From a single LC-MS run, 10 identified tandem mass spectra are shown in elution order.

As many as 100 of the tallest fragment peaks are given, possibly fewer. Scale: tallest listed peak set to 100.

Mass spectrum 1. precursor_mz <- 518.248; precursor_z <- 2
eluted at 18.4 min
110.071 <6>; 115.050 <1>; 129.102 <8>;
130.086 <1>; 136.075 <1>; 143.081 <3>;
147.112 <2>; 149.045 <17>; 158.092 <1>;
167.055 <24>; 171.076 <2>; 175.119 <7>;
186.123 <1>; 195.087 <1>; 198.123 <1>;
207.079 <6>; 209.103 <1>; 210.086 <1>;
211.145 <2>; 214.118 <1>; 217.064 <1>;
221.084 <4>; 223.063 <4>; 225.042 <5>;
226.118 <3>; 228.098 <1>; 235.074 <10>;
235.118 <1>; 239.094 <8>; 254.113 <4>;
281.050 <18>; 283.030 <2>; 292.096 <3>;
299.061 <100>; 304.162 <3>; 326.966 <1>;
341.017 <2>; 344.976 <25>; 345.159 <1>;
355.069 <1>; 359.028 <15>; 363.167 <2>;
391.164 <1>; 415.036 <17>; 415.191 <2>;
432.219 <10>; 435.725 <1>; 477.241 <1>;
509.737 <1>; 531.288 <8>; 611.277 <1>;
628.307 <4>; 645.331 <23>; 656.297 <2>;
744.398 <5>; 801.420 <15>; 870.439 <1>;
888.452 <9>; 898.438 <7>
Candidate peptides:
1) M(ox)SGVNVQER	very strong
Elemental formula: C40H70N14O16S
Backbone bonds with an ion: 8 of 8
Neutral mass: 1034.481 Da
Ions assigned:
* 158.092 = y1-NH3
* 171.076 = b2-CH4SO
* 175.119 = y1
* 207.079 = a2
* 217.064 = b2-H2O
* 228.098 = b3-CH4SO
* 235.074 = b2
* 292.096 = b3
* 304.162 = y2
* 363.167 = a4
* 391.164 = b4
* 415.191 = y3-NH3
* 432.219 = y3
* 435.725 = y8-H2O²⁺
* 509.737 = prec-NH3²⁺
* 531.288 = y4
* 628.307 = y5-NH3
* 645.331 = y5
* 744.398 = y6
* 801.420 = y7
* 870.439 = y8-H2O
* 888.452 = y8

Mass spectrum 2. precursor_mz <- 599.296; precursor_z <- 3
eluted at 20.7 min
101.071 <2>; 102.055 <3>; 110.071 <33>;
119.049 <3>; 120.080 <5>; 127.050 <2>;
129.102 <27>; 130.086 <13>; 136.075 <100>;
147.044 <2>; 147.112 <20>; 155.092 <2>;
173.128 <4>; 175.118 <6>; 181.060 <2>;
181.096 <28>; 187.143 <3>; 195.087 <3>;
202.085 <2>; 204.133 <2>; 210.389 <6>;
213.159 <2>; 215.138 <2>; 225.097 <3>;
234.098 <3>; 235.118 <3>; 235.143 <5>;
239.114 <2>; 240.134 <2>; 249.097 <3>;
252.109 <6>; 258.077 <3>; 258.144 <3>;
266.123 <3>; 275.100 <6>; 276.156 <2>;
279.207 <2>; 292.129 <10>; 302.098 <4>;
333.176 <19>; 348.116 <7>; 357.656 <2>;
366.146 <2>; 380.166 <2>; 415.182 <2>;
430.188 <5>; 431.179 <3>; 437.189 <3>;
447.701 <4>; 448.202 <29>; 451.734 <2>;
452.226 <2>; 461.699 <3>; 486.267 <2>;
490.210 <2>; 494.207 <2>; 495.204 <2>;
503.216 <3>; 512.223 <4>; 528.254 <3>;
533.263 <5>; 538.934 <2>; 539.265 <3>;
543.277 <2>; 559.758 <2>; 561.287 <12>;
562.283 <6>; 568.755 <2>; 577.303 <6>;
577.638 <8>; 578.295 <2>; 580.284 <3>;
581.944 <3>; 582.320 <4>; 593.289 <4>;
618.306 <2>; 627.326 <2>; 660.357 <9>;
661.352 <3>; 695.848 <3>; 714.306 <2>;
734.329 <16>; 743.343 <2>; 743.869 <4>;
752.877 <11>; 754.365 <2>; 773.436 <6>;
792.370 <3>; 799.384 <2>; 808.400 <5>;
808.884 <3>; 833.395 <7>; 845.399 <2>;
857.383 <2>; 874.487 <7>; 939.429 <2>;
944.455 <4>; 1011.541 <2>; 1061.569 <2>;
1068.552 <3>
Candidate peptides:
1) YQGGHNAGHTLVIDGEK	very strong
Elemental formula: C77H118N24O26
Backbone bonds with an ion: 13 of 16
Neutral mass: 1794.866 Da
Ions assigned:
* 101.071 = Imm-Q
* 102.055 = Imm-E
* 110.071 = Imm-H
* 129.102 = y1-H2O
* 130.086 = y1-NH3
* 136.075 = Imm-Y
* 147.112 = y1
* 187.143 = TL-CO internal
* 195.087 = GH internal
* 213.159 = LV internal
* 215.138 = TL internal
* 239.114 = HT internal
* 252.109 = HN internal
* 258.144 = y2-H2O
* 266.123 = AGH internal
* 275.100 = b2-NH3
* 276.156 = y2
* 292.129 = b2
* 302.098 = DGE internal
* 333.176 = y3
* 380.166 = QGGH internal
* 415.182 = IDGE internal
* 430.188 = y4-H2O
* 431.179 = y4-NH3
* 448.202 = y4
* 461.699 = b9²⁺
* 503.216 = b10-H2O²⁺
* 512.223 = b10²⁺
* 543.277 = y5-H2O
* 559.758 = b11-H2O²⁺
* 561.287 = y5
* 568.755 = b11²⁺
* 593.289 = prec-H2O³⁺
* 618.306 = b12²⁺
* 627.326 = y12²⁺
* 660.357 = y6
* 695.848 = y13²⁺
* 743.869 = y15-H2O²⁺
* 752.877 = y15²⁺
* 773.436 = y7
* 808.400 = y16-NH3²⁺
* 874.487 = y8
* 1011.541 = y9
* 1068.552 = y10

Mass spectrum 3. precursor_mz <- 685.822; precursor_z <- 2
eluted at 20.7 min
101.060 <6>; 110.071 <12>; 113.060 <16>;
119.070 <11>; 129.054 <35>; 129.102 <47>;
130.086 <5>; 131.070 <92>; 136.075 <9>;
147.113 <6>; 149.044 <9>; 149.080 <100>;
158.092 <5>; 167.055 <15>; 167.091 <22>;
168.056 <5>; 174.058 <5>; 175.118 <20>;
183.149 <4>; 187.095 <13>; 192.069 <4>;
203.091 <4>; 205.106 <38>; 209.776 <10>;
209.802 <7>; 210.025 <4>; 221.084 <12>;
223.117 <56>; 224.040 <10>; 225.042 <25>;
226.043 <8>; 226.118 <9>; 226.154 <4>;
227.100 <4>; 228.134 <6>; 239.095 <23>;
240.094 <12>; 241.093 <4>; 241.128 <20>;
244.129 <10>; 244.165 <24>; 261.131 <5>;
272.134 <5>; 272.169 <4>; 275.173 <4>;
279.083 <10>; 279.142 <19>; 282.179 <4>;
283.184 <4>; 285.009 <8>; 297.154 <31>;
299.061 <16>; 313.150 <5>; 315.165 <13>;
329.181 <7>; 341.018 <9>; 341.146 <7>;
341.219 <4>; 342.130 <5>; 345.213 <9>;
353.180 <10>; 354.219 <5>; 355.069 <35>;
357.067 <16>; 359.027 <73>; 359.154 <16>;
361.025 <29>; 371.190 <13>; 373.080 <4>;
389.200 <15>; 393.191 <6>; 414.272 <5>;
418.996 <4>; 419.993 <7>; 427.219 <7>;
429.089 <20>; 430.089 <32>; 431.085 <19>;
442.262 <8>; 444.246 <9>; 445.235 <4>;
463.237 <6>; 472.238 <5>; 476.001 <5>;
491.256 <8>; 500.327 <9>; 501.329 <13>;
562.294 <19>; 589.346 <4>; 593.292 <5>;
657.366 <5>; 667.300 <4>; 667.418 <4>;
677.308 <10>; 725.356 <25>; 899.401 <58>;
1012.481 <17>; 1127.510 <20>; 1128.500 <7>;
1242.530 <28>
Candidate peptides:
1) KDDIC[+71.0371]YATTNR	strong
Neutral mass: 1369.629 Da
Ions assigned:
* 136.075 = Imm-Y
* 158.092 = y1-NH3
* 175.118 = y1
* 226.118 = b2-H2O
* 227.100 = b2-NH3
* 244.129 = b2
* 272.134 = y2-NH3
* 341.146 = b3-H2O
* 342.130 = b3-NH3
* 359.154 = b3
* 444.246 = a4
* 472.238 = b4
* 491.256 = y4
* 562.294 = y5
* 677.308 = prec-NH3²⁺
* 725.356 = y6
* 899.401 = y7
* 1012.481 = y8
* 1127.510 = y9
* 1242.530 = y10

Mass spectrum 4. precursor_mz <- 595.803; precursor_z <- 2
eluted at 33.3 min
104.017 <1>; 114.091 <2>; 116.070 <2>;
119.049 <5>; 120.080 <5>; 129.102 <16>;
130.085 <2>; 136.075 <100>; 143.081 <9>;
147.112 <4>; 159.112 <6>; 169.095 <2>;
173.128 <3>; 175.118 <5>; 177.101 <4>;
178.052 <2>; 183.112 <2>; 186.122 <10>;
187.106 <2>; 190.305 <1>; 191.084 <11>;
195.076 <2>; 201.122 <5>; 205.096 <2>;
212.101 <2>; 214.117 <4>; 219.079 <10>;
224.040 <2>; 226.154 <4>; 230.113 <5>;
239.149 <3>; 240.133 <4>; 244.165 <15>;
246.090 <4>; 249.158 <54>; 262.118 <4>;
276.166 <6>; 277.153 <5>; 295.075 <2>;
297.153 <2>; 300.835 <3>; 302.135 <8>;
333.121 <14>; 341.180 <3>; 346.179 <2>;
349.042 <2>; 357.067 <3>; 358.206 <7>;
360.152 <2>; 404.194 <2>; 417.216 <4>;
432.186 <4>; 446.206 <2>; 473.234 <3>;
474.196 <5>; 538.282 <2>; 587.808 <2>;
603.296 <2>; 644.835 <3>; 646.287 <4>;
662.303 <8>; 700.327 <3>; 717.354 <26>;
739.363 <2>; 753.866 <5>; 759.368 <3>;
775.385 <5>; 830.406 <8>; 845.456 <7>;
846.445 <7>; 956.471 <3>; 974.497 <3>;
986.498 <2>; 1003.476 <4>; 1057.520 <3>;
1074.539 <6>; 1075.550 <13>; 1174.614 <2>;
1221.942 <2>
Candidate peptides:
1) GFGVALNDAGNR	strong
Elemental formula: C50H79N17O17
Backbone bonds with an ion: 8 of 11
Neutral mass: 1189.591 Da
Ions assigned:
* 120.080 = Imm-F
* 175.118 = y1
* 177.101 = a2
* 205.096 = b2
* 262.118 = b3
* 346.179 = y3
* 417.216 = y4
* 646.287 = y6
* 759.368 = y7
* 830.406 = y8
* 986.498 = y10

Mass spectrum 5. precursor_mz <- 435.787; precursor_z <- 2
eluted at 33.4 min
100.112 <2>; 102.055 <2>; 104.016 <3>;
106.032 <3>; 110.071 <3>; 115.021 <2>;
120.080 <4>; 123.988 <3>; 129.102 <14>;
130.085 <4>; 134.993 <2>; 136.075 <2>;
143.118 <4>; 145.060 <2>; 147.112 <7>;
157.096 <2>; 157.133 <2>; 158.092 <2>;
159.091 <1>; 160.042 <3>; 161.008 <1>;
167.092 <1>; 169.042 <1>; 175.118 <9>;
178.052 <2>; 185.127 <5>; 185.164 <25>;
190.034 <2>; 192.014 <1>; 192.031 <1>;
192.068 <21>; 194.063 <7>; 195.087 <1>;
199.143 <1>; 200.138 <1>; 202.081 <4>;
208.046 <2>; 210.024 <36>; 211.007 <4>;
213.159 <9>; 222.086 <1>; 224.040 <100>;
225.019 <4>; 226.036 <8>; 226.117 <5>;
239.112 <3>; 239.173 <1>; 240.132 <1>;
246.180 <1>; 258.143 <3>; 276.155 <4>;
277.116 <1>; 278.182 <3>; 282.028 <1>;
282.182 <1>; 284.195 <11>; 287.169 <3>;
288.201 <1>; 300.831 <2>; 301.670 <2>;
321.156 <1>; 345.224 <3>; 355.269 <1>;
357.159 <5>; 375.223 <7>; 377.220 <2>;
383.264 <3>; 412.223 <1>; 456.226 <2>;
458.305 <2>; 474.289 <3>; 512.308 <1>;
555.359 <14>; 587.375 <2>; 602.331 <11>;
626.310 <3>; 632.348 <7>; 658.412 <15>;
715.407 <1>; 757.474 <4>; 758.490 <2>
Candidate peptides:
1) LVALVVEK	very strong
Elemental formula: C41H75N9O11
Backbone bonds with an ion: 7 of 7
Neutral mass: 869.559 Da
Ions assigned:
* 102.055 = Imm-E
* 129.102 = y1-H2O
* 130.085 = y1-NH3
* 147.112 = y1
* 185.164 = a2
* 213.159 = b2
* 258.143 = y2-H2O
* 276.155 = y2
* 284.195 = b3
* 375.223 = y3
* 383.264 = VALV internal
* 474.289 = y4
* 587.375 = y5
* 658.412 = y6
* 757.474 = y7

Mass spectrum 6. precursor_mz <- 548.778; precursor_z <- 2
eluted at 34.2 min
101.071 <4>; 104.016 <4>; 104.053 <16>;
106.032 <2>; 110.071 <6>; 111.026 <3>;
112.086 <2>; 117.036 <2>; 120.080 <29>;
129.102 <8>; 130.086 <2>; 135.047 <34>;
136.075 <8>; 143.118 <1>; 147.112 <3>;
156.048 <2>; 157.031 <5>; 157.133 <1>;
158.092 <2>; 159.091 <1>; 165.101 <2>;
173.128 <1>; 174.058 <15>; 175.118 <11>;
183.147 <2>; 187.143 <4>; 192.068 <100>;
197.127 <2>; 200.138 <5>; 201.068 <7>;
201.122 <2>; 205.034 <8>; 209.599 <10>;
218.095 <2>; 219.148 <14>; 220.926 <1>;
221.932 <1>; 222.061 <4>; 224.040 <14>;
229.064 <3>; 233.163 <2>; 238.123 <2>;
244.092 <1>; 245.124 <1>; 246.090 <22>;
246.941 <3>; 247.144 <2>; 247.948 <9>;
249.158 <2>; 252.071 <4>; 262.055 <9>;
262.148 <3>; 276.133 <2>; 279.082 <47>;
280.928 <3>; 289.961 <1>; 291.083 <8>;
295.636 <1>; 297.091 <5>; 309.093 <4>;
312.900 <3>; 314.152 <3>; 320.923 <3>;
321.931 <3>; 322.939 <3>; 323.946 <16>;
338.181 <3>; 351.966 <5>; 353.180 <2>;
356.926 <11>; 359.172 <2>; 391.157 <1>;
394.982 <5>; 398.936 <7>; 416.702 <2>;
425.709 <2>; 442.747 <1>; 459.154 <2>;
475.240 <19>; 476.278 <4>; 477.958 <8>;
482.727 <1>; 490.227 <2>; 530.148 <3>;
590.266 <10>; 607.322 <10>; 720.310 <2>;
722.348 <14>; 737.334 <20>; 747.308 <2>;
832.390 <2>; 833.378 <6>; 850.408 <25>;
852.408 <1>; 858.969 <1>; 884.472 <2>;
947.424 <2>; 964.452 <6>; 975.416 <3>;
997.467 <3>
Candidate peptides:
1) VFQDMTLSR	very strong
Elemental formula: C47H77N13O15S
Backbone bonds with an ion: 7 of 8
Neutral mass: 1095.541 Da
Ions assigned:
* 101.071 = Imm-Q
* 104.053 = Imm-M
* 112.086 = Imm-R-NH3
* 120.080 = Imm-F
* 158.092 = y1-NH3
* 175.118 = y1
* 219.148 = a2
* 245.124 = y2-NH3
* 247.144 = b2
* 262.148 = y2
* 391.157 = FQD internal
* 416.702 = y7-H2O²⁺
* 425.709 = y7²⁺
* 476.278 = y4
* 490.227 = b4
* 607.322 = y5
* 722.348 = y6
* 832.390 = y7-H2O
* 833.378 = y7-NH3
* 850.408 = y7
* 997.467 = y8
Another precursor seems to contribute: MNIFDHYR (2+, m/z 548.26): b2 246.090, y2 338.181, b3 359.172, y3 475.240, y4 590.266, y5 737.334

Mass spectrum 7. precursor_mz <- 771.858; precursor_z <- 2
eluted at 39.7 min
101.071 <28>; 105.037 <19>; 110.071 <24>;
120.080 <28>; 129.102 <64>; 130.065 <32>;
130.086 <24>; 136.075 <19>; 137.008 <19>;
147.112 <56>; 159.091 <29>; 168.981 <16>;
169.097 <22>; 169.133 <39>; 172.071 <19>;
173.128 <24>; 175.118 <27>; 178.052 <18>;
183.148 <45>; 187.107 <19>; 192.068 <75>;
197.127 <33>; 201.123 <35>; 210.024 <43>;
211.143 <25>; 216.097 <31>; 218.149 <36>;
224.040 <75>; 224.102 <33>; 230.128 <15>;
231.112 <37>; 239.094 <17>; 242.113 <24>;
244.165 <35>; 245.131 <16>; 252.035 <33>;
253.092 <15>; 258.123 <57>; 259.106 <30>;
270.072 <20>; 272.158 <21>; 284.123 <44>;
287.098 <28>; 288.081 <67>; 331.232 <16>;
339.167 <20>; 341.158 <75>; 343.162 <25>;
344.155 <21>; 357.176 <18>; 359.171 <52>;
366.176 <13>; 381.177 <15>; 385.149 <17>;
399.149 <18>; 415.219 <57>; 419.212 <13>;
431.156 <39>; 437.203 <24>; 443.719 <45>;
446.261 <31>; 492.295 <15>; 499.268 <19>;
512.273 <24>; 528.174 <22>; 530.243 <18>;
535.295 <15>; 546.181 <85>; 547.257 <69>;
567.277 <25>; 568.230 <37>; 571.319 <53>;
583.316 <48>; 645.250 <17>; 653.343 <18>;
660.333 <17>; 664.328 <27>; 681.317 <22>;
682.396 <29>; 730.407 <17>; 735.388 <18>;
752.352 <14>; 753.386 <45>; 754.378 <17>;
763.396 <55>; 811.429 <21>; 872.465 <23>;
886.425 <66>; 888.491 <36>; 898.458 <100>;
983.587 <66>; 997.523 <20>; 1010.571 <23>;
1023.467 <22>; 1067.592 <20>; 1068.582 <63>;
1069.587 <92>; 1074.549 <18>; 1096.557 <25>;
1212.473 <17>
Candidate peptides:
1) (pyro)-QFGDDVSEVHDIAK	very strong
Elemental formula: C67H99N17O25
Backbone bonds with an ion: 10 of 13
Neutral mass: 1541.701 Da
Ions assigned:
* 101.071 = Imm-Q
* 110.071 = Imm-H
* 120.080 = Imm-F
* 129.102 = y1-H2O
* 130.086 = y1-NH3
* 147.112 = y1
* 201.123 = y2-NH3
* 218.149 = y2
* 231.112 = a2
* 259.106 = b2
* 288.081 = GDD internal
* 331.232 = y3
* 366.176 = EVH internal
* 415.219 = VSEV internal
* 431.156 = b4
* 446.261 = y4
* 499.268 = y9²⁺
* 528.174 = b5-H2O
* 546.181 = b5
* 583.316 = y5
* 645.250 = b6
* 811.429 = y7
* 898.458 = y8
* 997.523 = y9
* 1212.473 = b11

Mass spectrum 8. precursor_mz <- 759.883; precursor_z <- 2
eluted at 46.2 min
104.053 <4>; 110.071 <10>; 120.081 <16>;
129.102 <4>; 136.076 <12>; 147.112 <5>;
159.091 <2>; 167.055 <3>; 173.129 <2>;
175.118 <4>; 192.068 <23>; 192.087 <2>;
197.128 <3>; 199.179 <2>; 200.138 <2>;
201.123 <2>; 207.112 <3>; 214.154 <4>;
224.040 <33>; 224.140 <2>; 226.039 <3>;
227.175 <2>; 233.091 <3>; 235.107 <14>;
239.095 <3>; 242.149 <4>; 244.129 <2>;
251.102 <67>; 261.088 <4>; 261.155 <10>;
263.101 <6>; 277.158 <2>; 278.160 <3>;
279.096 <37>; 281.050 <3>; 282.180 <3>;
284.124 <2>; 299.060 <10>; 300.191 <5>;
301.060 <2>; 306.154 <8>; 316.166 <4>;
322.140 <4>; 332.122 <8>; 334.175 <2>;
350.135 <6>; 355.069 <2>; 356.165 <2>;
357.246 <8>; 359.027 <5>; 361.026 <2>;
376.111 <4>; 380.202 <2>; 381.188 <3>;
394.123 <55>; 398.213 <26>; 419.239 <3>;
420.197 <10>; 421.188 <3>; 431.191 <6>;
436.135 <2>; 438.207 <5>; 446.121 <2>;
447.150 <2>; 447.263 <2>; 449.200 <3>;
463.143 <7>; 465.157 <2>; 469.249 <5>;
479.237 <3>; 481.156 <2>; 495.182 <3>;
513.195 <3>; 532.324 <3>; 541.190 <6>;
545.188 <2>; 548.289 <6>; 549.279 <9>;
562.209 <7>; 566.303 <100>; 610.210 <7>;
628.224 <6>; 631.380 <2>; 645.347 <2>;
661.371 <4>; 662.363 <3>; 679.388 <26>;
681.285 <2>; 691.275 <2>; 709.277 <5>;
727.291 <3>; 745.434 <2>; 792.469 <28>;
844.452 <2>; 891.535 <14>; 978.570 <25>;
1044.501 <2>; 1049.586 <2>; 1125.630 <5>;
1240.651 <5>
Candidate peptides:
1) DYDFSVLLPAHNK	very strong
Elemental formula: C70H103N17O21
Backbone bonds with an ion: 11 of 12
Neutral mass: 1517.751 Da
Ions assigned:
* 110.071 = Imm-H
* 120.081 = Imm-F
* 129.102 = y1-H2O
* 136.076 = Imm-Y
* 147.112 = y1
* 199.179 = LL-CO internal
* 207.112 = FS-CO internal
* 227.175 = LL internal
* 235.107 = FS internal
* 244.129 = y2-NH3
* 251.102 = a2
* 261.088 = b2-H2O
* 261.155 = y2
* 263.101 = DF internal
* 279.096 = b2
* 282.180 = LPA internal
* 300.191 = SVL internal
* 306.154 = PAH internal
* 316.166 = FSV-H2O internal
* 332.122 = DFS-H2O internal
* 334.175 = FSV internal
* 350.135 = DFS internal
* 376.111 = b3-H2O
* 380.202 = y3-H2O
* 381.188 = y3-NH3
* 394.123 = b3
* 398.213 = y3
* 419.239 = LPAH internal
* 420.197 = PAHN internal
* 449.200 = DFSV internal
* 469.249 = y4
* 513.195 = a4
* 541.190 = b4
* 549.279 = y5-NH3
* 566.303 = y5
* 610.210 = b5-H2O
* 628.224 = b5
* 662.363 = y6-NH3
* 679.388 = y6
* 709.277 = b6-H2O
* 727.291 = b6
* 792.469 = y7
* 891.535 = y8
* 978.570 = y9
* 1125.630 = y10

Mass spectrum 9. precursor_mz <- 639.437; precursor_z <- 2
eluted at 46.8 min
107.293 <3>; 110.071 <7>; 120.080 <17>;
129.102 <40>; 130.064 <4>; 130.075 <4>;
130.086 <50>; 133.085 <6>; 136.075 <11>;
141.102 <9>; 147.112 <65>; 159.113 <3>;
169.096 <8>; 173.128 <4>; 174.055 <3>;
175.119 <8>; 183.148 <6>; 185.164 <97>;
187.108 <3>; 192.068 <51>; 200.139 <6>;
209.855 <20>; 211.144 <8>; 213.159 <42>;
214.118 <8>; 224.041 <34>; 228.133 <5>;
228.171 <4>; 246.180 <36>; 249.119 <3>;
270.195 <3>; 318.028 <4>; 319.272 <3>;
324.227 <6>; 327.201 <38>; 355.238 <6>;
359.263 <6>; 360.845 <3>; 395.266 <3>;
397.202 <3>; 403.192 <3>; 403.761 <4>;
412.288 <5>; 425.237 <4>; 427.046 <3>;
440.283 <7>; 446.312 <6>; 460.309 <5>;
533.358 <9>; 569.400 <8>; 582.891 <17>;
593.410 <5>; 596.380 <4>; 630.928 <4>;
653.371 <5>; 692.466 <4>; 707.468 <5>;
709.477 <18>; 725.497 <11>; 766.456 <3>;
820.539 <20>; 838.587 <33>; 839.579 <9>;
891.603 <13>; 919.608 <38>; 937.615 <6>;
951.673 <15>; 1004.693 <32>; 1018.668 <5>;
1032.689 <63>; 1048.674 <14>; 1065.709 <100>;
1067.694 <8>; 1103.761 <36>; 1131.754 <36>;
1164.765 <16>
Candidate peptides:
1) IVNLLRPLLVK	very strong
Elemental formula: C61H112N16O13
Backbone bonds with an ion: 10 of 10
Neutral mass: 1276.859 Da
Ions assigned:
* 129.102 = y1-H2O
* 130.086 = y1-NH3
* 147.112 = y1
* 183.148 = PL-CO internal
* 185.164 = a2
* 200.139 = NL-CO internal
* 211.144 = PL internal
* 213.159 = b2
* 214.118 = VN internal
* 228.133 = NL internal
* 228.171 = y2-H2O
* 246.180 = y2
* 324.227 = PLL internal
* 327.201 = b3
* 355.238 = b6²⁺
* 359.263 = y3
* 403.761 = b7²⁺
* 412.288 = a4
* 440.283 = b4
* 460.309 = b8²⁺
* 533.358 = y9²⁺
* 569.400 = y5
* 582.891 = y10²⁺
* 630.928 = prec-NH3²⁺
* 709.477 = b6
* 725.497 = y6
* 838.587 = y7
* 919.608 = b8
* 951.673 = y8
* 1004.693 = a9
* 1032.689 = b9
* 1048.674 = y9-NH3
* 1065.709 = y9
* 1103.761 = a10
* 1131.754 = b10
* 1164.765 = y10

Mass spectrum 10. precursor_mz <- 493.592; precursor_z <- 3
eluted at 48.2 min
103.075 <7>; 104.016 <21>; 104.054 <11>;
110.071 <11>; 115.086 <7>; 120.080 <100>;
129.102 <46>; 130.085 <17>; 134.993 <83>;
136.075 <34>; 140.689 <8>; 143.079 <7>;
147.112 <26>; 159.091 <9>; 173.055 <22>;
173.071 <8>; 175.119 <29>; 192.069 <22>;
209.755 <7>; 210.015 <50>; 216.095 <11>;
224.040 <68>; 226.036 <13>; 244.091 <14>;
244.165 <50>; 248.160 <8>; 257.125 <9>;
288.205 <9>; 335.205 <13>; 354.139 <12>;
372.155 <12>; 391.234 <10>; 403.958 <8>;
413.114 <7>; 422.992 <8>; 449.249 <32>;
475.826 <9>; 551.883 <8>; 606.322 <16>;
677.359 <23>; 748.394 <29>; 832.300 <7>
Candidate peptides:
1) DGAAGVFLAANTFPK	very strong
Elemental formula: C68H103N17O20
Backbone bonds with an ion: 8 of 14
Neutral mass: 1477.754 Da
Ions assigned:
* 120.080 = Imm-F
* 129.102 = y1-H2O
* 130.085 = y1-NH3
* 147.112 = y1
* 173.055 = b2
* 216.095 = a3
* 244.091 = b3
* 244.165 = y2
* 257.125 = AAN internal
* 354.139 = b5-H2O
* 391.234 = y3
* 606.322 = y5
* 677.359 = y6
* 748.394 = y7

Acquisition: Proteins were subjected to digestion with trypsin. The instrument in this experiment was Q Exactive HF.